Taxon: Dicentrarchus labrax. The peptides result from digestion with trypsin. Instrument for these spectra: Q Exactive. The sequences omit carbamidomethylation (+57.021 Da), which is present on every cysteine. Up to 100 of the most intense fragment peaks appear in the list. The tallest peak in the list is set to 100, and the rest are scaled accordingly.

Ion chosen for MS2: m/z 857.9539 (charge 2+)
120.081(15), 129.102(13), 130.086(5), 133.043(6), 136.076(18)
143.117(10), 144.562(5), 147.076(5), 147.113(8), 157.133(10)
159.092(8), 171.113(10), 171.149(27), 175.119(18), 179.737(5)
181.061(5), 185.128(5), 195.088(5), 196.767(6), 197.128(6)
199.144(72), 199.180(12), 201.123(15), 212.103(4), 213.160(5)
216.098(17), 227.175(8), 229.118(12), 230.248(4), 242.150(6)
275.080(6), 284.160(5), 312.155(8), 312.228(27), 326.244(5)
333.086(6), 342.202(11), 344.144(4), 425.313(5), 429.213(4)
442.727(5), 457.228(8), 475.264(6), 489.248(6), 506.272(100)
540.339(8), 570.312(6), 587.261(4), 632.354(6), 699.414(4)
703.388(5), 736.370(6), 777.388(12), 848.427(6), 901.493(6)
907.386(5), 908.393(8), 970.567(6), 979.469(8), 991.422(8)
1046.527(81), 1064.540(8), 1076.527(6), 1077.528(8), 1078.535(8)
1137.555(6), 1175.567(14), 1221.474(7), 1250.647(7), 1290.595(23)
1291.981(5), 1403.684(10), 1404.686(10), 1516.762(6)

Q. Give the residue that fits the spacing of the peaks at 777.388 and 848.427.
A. gap=71.039; residue=alanine (A); residue mass=71.037

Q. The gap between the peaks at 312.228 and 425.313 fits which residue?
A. Observed 113.085, residue mass 113.084, matched to leucine or isoleucine (L/I).

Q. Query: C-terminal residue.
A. Arginine [R].

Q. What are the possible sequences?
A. {"VVILDEPTAGVDPYAR": 0.99}

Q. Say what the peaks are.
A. {"136.076": "immonium Y", "171.149": "a2", "175.119": "y1", "199.144": "b2", "199.180": "internal-IL-CO", "201.123": "internal-LD-CO", "213.160": "internal-VI", "227.175": "internal-IL", "229.118": "internal-LD", "312.155": "internal-VDP", "312.228": "b3", "326.244": "internal-VIL", "342.202": "internal-ILD", "425.313": "b4", "489.248": "y4-NH3", "506.272": "y4", "540.339": "b5", "777.388": "y7", "848.427": "y8", "1046.527": "y10", "1175.567": "y11", "1290.595": "y12", "1403.684": "y13", "1404.686": "y13 iso1", "1516.762": "y14"}